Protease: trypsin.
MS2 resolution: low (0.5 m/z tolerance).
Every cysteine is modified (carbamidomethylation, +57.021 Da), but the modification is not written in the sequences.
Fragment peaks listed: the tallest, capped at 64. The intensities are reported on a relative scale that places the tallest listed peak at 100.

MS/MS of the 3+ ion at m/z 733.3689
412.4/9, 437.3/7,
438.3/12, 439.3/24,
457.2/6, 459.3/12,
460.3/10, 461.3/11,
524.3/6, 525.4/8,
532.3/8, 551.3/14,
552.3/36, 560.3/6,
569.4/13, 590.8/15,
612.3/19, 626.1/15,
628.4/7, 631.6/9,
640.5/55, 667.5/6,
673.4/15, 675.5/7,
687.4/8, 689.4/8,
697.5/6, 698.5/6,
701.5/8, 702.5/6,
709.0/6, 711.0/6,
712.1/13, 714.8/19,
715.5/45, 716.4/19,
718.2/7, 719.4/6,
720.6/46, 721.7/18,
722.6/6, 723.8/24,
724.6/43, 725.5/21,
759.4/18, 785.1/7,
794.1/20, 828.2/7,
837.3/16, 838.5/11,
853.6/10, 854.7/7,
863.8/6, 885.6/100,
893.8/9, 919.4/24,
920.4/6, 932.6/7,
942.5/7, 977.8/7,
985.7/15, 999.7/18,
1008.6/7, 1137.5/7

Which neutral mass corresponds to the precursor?
Applying (m/z − 1.00728) × 3 yields 2197.085 Da.

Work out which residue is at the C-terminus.
K, lysine.

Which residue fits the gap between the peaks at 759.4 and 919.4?
The residue matching the gap of 160.0 is cysteine (C) with carbamidomethylation, residue mass 160.0.

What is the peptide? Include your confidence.
DICKLECPSNQQLSLPAPK
P(correct): 99%

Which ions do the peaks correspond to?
[(412.4, "y4"), (525.4, "y5"), (853.6, "y8"), (640.5, "y12++"), (720.6, "y13++"), (985.7, "y17++"), (759.4, "b6"), (919.4, "b7"), (552.3, "b9++"), (673.4, "b11++"), (794.1, "b13++"), (837.3, "b14++"), (942.5, "b16++"), (612.3, "y6 or b5-H2O"), (854.7, "y8 13C"), (920.4, "b7 13C")]

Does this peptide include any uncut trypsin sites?
No cut occurred after K4, so the count is 1.